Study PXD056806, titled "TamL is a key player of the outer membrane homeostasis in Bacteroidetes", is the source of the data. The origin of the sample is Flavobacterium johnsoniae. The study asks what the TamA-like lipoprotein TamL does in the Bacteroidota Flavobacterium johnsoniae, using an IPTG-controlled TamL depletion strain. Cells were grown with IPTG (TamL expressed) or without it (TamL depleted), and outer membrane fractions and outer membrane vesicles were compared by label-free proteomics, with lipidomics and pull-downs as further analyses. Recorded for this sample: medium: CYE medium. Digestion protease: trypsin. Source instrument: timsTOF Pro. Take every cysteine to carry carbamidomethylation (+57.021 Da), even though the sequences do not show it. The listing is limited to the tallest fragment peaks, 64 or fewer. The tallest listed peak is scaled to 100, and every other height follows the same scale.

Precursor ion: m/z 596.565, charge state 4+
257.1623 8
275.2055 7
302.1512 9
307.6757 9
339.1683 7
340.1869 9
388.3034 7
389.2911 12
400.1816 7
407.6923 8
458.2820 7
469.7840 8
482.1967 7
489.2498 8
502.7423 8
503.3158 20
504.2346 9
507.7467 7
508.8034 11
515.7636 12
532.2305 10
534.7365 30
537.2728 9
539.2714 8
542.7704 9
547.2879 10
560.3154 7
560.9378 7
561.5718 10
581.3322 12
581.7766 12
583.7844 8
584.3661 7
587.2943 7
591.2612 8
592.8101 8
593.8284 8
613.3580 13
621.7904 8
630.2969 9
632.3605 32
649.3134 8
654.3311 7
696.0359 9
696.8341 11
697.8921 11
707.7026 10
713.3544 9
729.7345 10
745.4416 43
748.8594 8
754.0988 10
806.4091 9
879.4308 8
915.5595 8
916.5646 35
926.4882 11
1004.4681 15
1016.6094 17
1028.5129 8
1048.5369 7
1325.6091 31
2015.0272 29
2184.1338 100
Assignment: VTPAYDSQKDVYTGLLEDLKK
Assignment confidence: fairly confident
Calculated monoisotopic mass: 2382.2319 Da
Bonds covered: 9 of 20
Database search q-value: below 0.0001
Order not fixed by the main ion series: V1-P3, D6-Y12, G14-L15, D18-L19
Marked peaks: y2 275.2055; y5-H2O²⁺ 307.6757; y8²⁺ 458.2820; y4 503.3158; y9²⁺ 508.8034; y10-H2O²⁺ 581.3322; y5 632.3605; y18³⁺ 696.0359; y6 745.4416; y8 915.5595; y16²⁺ 926.4882; y9 1016.6094; y17 2015.0272